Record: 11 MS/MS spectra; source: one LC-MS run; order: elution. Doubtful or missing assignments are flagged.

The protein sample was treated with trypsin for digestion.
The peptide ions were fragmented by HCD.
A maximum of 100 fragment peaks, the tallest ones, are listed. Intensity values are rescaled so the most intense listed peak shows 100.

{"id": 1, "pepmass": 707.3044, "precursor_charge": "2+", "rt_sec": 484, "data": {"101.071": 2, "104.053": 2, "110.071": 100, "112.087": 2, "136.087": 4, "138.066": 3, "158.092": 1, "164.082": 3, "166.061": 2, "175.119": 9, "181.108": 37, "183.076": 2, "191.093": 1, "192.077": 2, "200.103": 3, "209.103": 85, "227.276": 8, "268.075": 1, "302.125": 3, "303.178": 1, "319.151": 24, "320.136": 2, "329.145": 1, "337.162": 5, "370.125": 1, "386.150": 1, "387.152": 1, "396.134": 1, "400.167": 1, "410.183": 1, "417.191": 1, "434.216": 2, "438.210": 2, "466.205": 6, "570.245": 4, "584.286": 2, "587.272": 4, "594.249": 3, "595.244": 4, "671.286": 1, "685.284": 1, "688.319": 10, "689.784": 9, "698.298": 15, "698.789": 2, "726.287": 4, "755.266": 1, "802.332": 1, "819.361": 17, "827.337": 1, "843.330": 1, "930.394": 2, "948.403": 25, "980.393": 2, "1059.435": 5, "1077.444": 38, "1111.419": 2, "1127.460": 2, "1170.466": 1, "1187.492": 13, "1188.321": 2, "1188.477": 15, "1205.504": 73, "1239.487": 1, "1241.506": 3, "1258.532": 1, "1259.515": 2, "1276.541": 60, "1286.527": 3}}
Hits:
#1 HAQEEMTH[Oxidation]MQR	75%
#2 HAQEEMTHM[Oxidation]QR	25%
Measured neutral mass: 1412.594 Da
Assigned peaks, taking the likeliest candidate: [(101.071, "immonium Q"), (104.053, "immonium M"), (110.071, "immonium H"), (112.087, "immonium R-NH3"), (158.092, "y1-NH3"), (175.119, "y1"), (181.108, "a2"), (191.093, "b2-H2O"), (200.103, "int(AQ)"), (209.103, "b2"), (303.178, "y2"), (319.151, "b3-H2O"), (320.136, "b3-NH3"), (329.145, "int(AQE)"), (337.162, "b3"), (386.150, "int(MTH[Oxidation])"), (387.152, "int(QEE)"), (410.183, "y6²⁺"), (417.191, "y3-NH3"), (434.216, "y3"), (438.210, "a4"), (466.205, "b4"), (570.245, "y4-NH3"), (587.272, "y4"), (594.249, "y9-H2O²⁺"), (595.244, "b5"), (688.319, "y5"), (698.298, "precursor-H2O²⁺"), (698.789, "precursor-NH3²⁺"), (726.287, "b6"), (802.332, "y6-NH3"), (819.361, "y6"), (827.337, "b7"), (930.394, "y7-H2O"), (948.403, "y7"), (980.393, "b8"), (1059.435, "y8-H2O"), (1077.444, "y8"), (1111.419, "b9"), (1187.492, "y9-H2O"), (1188.477, "y9-NH3"), (1205.504, "y9"), (1239.487, "b10"), (1258.532, "y10-H2O"), (1259.515, "y10-NH3"), (1276.541, "y10")]

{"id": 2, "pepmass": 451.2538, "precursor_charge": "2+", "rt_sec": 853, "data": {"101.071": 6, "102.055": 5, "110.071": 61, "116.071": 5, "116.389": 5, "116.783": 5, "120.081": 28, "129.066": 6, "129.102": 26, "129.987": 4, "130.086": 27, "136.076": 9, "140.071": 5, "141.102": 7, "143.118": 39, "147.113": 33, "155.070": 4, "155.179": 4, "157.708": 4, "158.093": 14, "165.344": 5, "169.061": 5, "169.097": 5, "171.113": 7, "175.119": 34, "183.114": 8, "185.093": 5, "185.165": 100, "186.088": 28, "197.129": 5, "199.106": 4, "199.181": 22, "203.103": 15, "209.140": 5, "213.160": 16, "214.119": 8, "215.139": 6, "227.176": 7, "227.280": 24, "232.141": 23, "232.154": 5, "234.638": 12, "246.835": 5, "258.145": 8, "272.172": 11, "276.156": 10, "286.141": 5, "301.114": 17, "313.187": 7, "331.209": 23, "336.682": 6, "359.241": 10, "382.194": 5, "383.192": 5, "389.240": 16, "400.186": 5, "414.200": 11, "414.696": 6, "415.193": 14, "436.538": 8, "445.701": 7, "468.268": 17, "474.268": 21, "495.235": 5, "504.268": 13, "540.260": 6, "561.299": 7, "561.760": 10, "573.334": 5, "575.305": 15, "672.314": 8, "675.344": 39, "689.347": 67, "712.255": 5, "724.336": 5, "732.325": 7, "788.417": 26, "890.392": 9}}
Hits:
#1 LVNADIEK	65%
#2 LVNADLEK	35%
Measured neutral mass: 900.493 Da
Assigned peaks, taking the likeliest candidate: [(102.055, "immonium E"), (129.102, "y1-H2O"), (130.086, "y1-NH3"), (147.113, "y1"), (185.165, "a2"), (213.160, "b2"), (258.145, "y2-H2O"), (276.156, "y2"), (301.114, "int(NAD)"), (389.240, "y3"), (400.186, "int(VNAD)"), (414.200, "int(NADI)"), (504.268, "y4"), (575.305, "y5"), (689.347, "y6"), (788.417, "y7")]

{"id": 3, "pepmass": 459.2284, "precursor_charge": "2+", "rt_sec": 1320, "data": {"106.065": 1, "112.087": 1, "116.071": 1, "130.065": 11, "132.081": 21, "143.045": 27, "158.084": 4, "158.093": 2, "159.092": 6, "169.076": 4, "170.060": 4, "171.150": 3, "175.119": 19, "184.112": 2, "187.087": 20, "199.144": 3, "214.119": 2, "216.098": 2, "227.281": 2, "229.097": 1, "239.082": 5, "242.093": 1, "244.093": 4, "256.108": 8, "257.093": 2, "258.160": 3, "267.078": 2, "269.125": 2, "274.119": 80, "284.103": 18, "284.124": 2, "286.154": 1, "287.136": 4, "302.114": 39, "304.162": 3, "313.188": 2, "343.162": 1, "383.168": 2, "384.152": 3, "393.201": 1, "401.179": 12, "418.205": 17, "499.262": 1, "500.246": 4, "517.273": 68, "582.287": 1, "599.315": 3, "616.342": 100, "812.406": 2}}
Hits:
#1 DWVVNER	99%
Calculated mass: 916.4403 Da; Measured neutral mass: 916.442 Da
Assigned peaks: [(112.087, "immonium R-NH3"), (158.093, "y1-NH3"), (159.092, "immonium W"), (171.150, "int(VV-CO)"), (175.119, "y1"), (199.144, "int(VV)"), (214.119, "int(VN)"), (216.098, "int(NE-CO)"), (244.093, "int(NE)"), (274.119, "a2"), (284.103, "b2-H2O"), (286.154, "y2-H2O"), (287.136, "y2-NH3"), (302.114, "b2"), (304.162, "y2"), (313.188, "int(VVN)"), (343.162, "int(VNE)"), (383.168, "b3-H2O"), (393.201, "y6-NH3²⁺"), (401.179, "b3"), (418.205, "y3"), (499.262, "y4-H2O"), (500.246, "b4"), (517.273, "y4"), (599.315, "y5-NH3"), (616.342, "y5")]

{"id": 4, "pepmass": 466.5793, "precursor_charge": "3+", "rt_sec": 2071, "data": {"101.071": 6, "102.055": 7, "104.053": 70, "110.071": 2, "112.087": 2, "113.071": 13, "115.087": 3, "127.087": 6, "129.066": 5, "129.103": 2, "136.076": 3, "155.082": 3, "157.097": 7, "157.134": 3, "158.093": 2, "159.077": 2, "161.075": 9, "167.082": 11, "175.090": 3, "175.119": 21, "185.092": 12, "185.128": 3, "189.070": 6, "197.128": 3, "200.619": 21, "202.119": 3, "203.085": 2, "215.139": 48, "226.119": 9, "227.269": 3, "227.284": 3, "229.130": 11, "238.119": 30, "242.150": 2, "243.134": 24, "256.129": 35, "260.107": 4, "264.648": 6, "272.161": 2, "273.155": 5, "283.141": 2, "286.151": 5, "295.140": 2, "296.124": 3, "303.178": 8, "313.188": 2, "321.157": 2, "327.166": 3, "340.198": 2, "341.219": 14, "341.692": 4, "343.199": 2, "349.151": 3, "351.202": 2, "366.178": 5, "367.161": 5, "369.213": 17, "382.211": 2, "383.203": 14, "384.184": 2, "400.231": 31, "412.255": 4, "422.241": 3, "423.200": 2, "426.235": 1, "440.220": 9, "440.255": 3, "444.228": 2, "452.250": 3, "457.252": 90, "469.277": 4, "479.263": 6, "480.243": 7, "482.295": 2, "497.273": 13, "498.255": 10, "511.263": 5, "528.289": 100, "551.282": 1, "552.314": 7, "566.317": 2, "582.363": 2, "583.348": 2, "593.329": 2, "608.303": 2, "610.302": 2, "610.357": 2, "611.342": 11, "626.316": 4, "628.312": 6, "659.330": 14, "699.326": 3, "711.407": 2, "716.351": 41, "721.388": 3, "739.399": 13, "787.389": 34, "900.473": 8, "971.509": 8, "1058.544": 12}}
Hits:
#1 LEPSALAGMAGPQR	99%
Calculated mass: 1396.7133 Da; Measured neutral mass: 1396.716 Da
Assigned peaks: [(101.071, "immonium Q"), (102.055, "immonium E"), (104.053, "immonium M"), (112.087, "immonium R-NH3"), (127.087, "int(GP-CO)"), (129.066, "int(AG)"), (155.082, "int(GP)"), (157.097, "int(PS-CO)"), (157.134, "int(AL-CO)"), (158.093, "y1-NH3"), (159.077, "int(SA)"), (161.075, "int(GM-CO)"), (167.082, "int(PS-H2O)"), (175.090, "int(MA-CO)"), (175.119, "y1"), (185.092, "int(PS)"), (185.128, "int(AL)"), (189.070, "int(GM)"), (200.619, "y3²⁺"), (203.085, "int(MA)"), (215.139, "a2"), (226.119, "int(PQ)"), (229.130, "y4²⁺"), (238.119, "int(PSA-H2O)"), (242.150, "int(LAG)"), (243.134, "b2"), (256.129, "int(PSA)"), (260.107, "int(AGM)"), (264.648, "y5²⁺"), (272.161, "int(SAL)"), (283.141, "int(GPQ)"), (286.151, "y2-NH3"), (303.178, "y2"), (313.188, "int(ALAG)"), (343.199, "int(SALA)"), (369.213, "int(PSAL)"), (383.203, "y3-NH3"), (400.231, "y3"), (457.252, "y4"), (480.243, "b5-H2O"), (497.273, "int(PSALAG)"), (498.255, "b5"), (511.263, "y5-NH3"), (528.289, "y5"), (583.348, "a6"), (593.329, "b6-H2O"), (611.342, "b6"), (659.330, "y6"), (699.326, "y7-NH3"), (711.407, "a8"), (716.351, "y7"), (721.388, "b8-H2O"), (739.399, "b8"), (787.389, "y8"), (900.473, "y9"), (971.509, "y10"), (1058.544, "y11")]

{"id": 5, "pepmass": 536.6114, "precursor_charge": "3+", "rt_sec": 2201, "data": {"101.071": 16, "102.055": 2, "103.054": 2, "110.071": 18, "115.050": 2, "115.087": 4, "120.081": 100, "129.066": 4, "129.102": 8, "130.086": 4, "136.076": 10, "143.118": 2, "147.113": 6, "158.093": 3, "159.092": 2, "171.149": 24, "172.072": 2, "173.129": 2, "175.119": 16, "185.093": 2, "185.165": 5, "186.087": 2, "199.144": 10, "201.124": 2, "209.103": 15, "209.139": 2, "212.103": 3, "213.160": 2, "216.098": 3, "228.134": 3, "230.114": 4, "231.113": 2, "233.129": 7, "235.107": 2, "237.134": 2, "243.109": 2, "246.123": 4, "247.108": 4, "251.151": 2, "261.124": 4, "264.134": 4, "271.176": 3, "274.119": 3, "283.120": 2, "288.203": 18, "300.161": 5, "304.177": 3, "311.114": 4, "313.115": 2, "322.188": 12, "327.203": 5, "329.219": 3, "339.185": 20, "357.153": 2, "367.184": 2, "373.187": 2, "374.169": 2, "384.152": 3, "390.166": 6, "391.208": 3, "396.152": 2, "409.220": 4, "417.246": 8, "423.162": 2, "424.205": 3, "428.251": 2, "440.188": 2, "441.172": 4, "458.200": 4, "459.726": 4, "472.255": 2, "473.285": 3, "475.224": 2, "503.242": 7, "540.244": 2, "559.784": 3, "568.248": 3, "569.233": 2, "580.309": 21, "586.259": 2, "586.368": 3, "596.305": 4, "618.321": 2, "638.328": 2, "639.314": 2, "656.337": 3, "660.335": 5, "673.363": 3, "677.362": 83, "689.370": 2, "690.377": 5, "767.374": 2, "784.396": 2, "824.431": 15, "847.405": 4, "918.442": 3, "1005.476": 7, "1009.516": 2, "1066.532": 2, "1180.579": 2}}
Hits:
#1 QYVVISAGGHGSFGTK	90%
Calculated mass: 1606.8104 Da; Measured neutral mass: 1606.812 Da
Assigned peaks: [(101.071, "a1"), (110.071, "immonium H"), (120.081, "immonium F"), (129.102, "y1-H2O"), (130.086, "y1-NH3"), (136.076, "immonium Y"), (147.113, "y1"), (186.087, "int(AGG)"), (216.098, "int(SAG)"), (264.134, "a2"), (274.119, "b2-H2O"), (367.184, "y7²⁺"), (373.187, "b3-H2O"), (374.169, "b3-NH3"), (424.205, "y9²⁺"), (459.726, "y10²⁺"), (472.255, "b4-H2O"), (503.242, "y11²⁺"), (559.784, "y12²⁺"), (596.305, "y6"), (673.363, "b6-NH3"), (690.377, "b6"), (847.405, "y9"), (918.442, "y10"), (1005.476, "y11")]

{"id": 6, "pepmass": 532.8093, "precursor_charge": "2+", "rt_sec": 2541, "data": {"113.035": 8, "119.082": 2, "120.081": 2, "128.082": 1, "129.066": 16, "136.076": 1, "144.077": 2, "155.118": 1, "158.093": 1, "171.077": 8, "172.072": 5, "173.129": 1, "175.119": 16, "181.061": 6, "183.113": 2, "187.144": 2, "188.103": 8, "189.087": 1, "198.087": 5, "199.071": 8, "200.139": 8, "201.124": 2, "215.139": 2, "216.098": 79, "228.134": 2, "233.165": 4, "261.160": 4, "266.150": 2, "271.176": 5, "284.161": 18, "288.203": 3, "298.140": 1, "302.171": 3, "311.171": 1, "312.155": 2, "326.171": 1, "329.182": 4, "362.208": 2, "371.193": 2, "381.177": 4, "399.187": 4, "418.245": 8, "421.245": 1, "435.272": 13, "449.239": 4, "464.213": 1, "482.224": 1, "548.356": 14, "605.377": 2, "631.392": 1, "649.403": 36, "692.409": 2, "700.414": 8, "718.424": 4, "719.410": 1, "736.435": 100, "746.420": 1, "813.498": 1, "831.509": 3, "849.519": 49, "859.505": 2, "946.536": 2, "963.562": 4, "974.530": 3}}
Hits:
#1 TNISTIFIR	99%
Calculated mass: 1063.6026 Da; Measured neutral mass: 1063.604 Da
Assigned peaks: [(120.081, "immonium F"), (158.093, "y1-NH3"), (171.077, "int(ST-H2O)"), (173.129, "int(IS-CO)"), (175.119, "y1"), (183.113, "int(IS-H2O)"), (187.144, "int(TI-CO)"), (188.103, "a2"), (189.087, "int(ST)"), (198.087, "b2-H2O"), (199.071, "b2-NH3"), (200.139, "int(NI-CO)"), (201.124, "int(IS)"), (215.139, "int(TI)"), (216.098, "b2"), (228.134, "int(NI)"), (233.165, "int(IF-CO)"), (261.160, "int(IF)"), (271.176, "y2-NH3"), (284.161, "int(IST-H2O)"), (288.203, "y2"), (302.171, "int(IST)"), (311.171, "b3-H2O"), (312.155, "b3-NH3"), (329.182, "b3"), (362.208, "int(TIF)"), (399.187, "b4-NH3"), (418.245, "y3-NH3"), (435.272, "y3"), (449.239, "int(STIF)"), (548.356, "y4"), (631.392, "y5-H2O"), (649.403, "y5"), (718.424, "y6-H2O"), (719.410, "y6-NH3"), (736.435, "y6"), (831.509, "y7-H2O"), (849.519, "y7"), (946.536, "y8-NH3"), (963.562, "y8")]

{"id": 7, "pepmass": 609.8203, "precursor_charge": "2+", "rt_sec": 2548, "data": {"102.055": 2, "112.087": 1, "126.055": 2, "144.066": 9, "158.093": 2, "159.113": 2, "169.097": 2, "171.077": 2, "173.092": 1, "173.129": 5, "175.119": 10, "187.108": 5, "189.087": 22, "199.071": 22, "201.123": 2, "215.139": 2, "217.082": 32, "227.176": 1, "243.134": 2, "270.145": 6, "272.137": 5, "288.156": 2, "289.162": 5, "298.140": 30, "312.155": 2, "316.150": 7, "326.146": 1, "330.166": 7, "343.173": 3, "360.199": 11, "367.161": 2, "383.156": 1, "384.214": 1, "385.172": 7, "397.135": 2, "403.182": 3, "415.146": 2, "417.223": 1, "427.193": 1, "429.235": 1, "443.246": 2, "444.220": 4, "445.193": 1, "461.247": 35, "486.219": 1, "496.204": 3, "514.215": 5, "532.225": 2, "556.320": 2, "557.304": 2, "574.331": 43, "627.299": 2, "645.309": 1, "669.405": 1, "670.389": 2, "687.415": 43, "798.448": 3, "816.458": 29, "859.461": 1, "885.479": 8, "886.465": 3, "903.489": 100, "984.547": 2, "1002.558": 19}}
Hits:
#1 DTVSELLTANR	99%
Calculated mass: 1217.6252 Da; Measured neutral mass: 1217.626 Da
Assigned peaks: [(102.055, "immonium E"), (112.087, "immonium R-NH3"), (158.093, "y1-NH3"), (159.113, "int(VS-CO)"), (169.097, "int(VS-H2O)"), (173.092, "int(TA)"), (173.129, "int(TV-CO)"), (175.119, "y1"), (187.108, "int(VS)"), (189.087, "a2"), (199.071, "b2-H2O"), (201.123, "int(TV)"), (215.139, "int(LT)"), (217.082, "b2"), (227.176, "int(LL)"), (243.134, "int(EL)"), (272.137, "y2-NH3"), (288.156, "a3"), (289.162, "y2"), (298.140, "b3-H2O"), (312.155, "int(SEL-H2O)"), (316.150, "b3"), (330.166, "int(SEL)"), (343.173, "y3-NH3"), (360.199, "y3"), (385.172, "b4-H2O"), (403.182, "b4"), (429.235, "int(VSEL)"), (443.246, "y8-H2O²⁺"), (444.220, "y4-NH3"), (461.247, "y4"), (514.215, "b5-H2O"), (532.225, "b5"), (556.320, "y5-H2O"), (557.304, "y5-NH3"), (574.331, "y5"), (627.299, "b6-H2O"), (645.309, "b6"), (669.405, "y6-H2O"), (670.389, "y6-NH3"), (687.415, "y6"), (798.448, "y7-H2O"), (816.458, "y7"), (885.479, "y8-H2O"), (886.465, "y8-NH3"), (903.489, "y8"), (984.547, "y9-H2O"), (1002.558, "y9")]

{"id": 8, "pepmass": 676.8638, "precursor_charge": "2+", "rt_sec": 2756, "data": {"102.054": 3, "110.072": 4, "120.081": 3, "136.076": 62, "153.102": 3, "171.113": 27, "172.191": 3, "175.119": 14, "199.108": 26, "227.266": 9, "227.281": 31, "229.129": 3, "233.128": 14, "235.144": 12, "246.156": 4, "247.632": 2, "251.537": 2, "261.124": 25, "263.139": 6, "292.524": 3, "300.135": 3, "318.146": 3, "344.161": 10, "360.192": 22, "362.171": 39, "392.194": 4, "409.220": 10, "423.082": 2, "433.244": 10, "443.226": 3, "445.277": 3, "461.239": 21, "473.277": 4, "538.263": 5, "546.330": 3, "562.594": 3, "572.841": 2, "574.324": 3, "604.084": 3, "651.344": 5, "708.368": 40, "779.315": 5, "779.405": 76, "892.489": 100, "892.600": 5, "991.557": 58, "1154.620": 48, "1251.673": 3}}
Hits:
#1 TPYVIAGLEYAR	99%
Calculated mass: 1351.7136 Da; Measured neutral mass: 1351.713 Da
Assigned peaks: [(102.054, "immonium E"), (136.076, "immonium Y"), (171.113, "a2"), (175.119, "y1"), (199.108, "b2"), (229.129, "y2-NH3"), (233.128, "int(PY-CO)"), (235.144, "int(YV-CO)"), (246.156, "y2"), (261.124, "int(PY)"), (263.139, "int(YV)"), (344.161, "b3-H2O"), (360.192, "int(PYV)"), (362.171, "b3"), (392.194, "y3-NH3"), (409.220, "y3"), (433.244, "a4"), (443.226, "b4-H2O"), (461.239, "b4"), (473.277, "int(PYVI)"), (538.263, "y4"), (546.330, "a5"), (574.324, "b5"), (651.344, "y5"), (708.368, "y6"), (779.405, "y7"), (892.489, "y8"), (991.557, "y9"), (1154.620, "y10"), (1251.673, "y11")]

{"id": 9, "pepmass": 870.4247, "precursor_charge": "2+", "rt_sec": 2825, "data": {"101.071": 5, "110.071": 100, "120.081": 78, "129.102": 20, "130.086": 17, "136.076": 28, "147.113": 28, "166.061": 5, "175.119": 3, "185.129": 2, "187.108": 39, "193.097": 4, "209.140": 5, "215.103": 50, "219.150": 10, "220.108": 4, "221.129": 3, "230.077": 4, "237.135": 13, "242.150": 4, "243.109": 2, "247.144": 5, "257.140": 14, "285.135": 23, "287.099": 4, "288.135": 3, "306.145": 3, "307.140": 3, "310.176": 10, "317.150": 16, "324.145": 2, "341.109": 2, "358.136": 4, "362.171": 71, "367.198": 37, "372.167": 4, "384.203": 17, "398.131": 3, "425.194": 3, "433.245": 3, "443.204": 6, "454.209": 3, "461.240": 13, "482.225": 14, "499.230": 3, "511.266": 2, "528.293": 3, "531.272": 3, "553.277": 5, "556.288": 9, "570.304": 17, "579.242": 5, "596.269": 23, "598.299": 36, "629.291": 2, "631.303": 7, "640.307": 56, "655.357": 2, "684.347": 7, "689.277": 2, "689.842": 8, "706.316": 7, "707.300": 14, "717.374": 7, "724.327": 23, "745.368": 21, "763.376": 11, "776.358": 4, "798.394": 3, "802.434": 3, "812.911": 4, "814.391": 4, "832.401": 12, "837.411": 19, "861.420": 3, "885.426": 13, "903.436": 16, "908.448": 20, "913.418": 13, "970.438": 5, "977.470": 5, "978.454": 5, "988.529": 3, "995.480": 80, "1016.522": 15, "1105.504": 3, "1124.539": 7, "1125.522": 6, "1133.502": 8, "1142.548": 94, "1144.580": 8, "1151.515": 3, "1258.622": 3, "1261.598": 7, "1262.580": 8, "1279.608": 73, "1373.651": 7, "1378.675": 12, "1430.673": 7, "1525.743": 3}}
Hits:
#1 DVFVHFSAIQNDGYK	99%
Calculated mass: 1738.8315 Da; Measured neutral mass: 1738.835 Da
Assigned peaks: [(101.071, "immonium Q"), (110.071, "immonium H"), (120.081, "immonium F"), (129.102, "y1-H2O"), (130.086, "y1-NH3"), (136.076, "immonium Y"), (147.113, "y1"), (185.129, "int(AI)"), (187.108, "a2"), (209.140, "int(VH-CO)"), (215.103, "b2"), (219.150, "int(VF-CO)"), (230.077, "int(ND)"), (237.135, "int(VH)"), (242.150, "int(IQ)"), (243.109, "int(QN)"), (247.144, "int(VF)"), (257.140, "int(HF-CO)"), (285.135, "int(HF)"), (287.099, "int(NDG)"), (288.135, "int(FSA-H2O)"), (306.145, "int(FSA)"), (310.176, "y2"), (358.136, "int(QND)"), (362.171, "b3"), (367.198, "y3"), (372.167, "int(HFS)"), (384.203, "int(FVH)"), (433.245, "a4"), (443.204, "int(HFSA)"), (461.240, "b4"), (482.225, "y4"), (531.272, "int(FVHF)"), (570.304, "a5"), (579.242, "y5-NH3"), (596.269, "y5"), (598.299, "b5"), (631.303, "y11-H2O²⁺"), (640.307, "y11²⁺"), (689.842, "y12²⁺"), (706.316, "y6-H2O"), (707.300, "y6-NH3"), (717.374, "a6"), (724.327, "y6"), (745.368, "b6"), (763.376, "y13²⁺"), (812.911, "y14²⁺"), (814.391, "b7-H2O"), (832.401, "b7"), (837.411, "y7"), (861.420, "precursor-H2O²⁺"), (885.426, "b8-H2O"), (903.436, "b8"), (908.448, "y8"), (977.470, "y9-H2O"), (978.454, "y9-NH3"), (988.529, "a9"), (995.480, "y9"), (1016.522, "b9"), (1124.539, "y10-H2O"), (1125.522, "y10-NH3"), (1142.548, "y10"), (1144.580, "b10"), (1258.622, "b11"), (1261.598, "y11-H2O"), (1262.580, "y11-NH3"), (1279.608, "y11"), (1373.651, "b12"), (1378.675, "y12"), (1430.673, "b13"), (1525.743, "y13")]

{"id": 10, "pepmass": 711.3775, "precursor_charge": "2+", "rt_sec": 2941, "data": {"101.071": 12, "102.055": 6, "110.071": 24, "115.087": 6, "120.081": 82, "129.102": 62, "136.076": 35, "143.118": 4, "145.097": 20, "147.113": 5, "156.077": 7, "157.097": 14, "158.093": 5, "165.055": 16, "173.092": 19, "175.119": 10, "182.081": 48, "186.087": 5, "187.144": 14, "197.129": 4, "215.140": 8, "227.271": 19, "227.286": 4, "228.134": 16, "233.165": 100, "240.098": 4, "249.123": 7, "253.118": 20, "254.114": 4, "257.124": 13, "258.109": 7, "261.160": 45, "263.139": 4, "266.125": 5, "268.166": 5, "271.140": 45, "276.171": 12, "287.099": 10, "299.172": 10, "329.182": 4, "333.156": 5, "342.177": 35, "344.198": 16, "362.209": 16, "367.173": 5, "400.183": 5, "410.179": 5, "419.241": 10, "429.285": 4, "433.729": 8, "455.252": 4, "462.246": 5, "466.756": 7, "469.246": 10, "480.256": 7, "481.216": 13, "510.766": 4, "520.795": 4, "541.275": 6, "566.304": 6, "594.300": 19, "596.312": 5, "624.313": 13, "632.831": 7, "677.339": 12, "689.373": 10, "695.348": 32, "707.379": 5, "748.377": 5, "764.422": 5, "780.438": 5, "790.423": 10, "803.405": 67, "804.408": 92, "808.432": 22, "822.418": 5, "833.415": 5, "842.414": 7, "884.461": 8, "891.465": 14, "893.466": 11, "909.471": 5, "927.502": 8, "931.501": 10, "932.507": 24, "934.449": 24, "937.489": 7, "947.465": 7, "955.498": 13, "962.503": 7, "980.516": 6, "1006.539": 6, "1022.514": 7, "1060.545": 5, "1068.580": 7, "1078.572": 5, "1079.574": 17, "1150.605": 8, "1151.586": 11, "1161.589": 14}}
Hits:
#1 LFTLNTGHAITAY	99%
Calculated mass: 1420.7351 Da; Measured neutral mass: 1420.740 Da
Assigned peaks: [(110.071, "immonium H"), (120.081, "immonium F"), (136.076, "immonium Y"), (182.081, "y1"), (233.165, "a2"), (253.118, "y2"), (261.160, "b2"), (266.125, "int(GHA)"), (329.182, "int(TLN)"), (344.198, "b3-H2O"), (362.209, "b3"), (367.173, "int(TGHA)"), (410.179, "int(NTGH)"), (433.729, "b8-H2O²⁺"), (469.246, "b9-H2O²⁺"), (833.415, "y8"), (884.461, "b8"), (927.502, "a9"), (937.489, "b9-H2O"), (947.465, "y9"), (955.498, "b9"), (1060.545, "y10"), (1068.580, "b10"), (1161.589, "y11")]

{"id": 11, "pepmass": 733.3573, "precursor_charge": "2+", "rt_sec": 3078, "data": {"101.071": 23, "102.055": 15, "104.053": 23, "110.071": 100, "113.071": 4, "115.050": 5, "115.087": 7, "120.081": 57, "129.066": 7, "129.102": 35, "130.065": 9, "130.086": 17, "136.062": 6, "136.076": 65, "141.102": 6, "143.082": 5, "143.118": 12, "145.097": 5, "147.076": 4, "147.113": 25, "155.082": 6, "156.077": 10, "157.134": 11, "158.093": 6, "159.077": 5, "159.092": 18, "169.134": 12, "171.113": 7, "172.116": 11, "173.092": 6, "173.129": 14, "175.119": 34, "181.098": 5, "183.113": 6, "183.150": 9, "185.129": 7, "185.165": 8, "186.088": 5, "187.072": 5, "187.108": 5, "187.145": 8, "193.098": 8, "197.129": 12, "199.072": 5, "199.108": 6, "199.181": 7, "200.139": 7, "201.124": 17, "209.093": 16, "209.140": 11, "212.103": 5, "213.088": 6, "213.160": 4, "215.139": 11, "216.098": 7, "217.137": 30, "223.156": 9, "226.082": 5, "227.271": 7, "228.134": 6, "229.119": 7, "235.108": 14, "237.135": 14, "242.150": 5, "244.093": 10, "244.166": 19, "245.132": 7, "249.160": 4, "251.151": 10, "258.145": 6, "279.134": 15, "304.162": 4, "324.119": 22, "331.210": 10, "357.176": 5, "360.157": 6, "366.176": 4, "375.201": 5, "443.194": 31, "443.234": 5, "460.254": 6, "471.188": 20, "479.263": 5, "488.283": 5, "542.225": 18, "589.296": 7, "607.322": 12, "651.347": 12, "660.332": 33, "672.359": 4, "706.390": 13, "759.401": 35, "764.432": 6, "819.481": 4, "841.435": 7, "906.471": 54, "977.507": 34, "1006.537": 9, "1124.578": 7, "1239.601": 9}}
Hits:
#1 EPDFAFVAEEGVR	90%
Calculated mass: 1464.6885 Da; Measured neutral mass: 1464.700 Da
Assigned peaks: [(102.055, "a1"), (120.081, "immonium F"), (158.093, "y1-NH3"), (175.119, "y1"), (199.108, "a2"), (209.093, "b2-H2O"), (324.119, "b3-H2O"), (331.210, "y3"), (360.157, "int(PDF)"), (460.254, "y4"), (471.188, "b4-H2O"), (542.225, "b5-H2O"), (589.296, "y5"), (660.332, "y6"), (759.401, "y7"), (906.471, "y8"), (977.507, "y9"), (1124.578, "y10"), (1239.601, "y11")]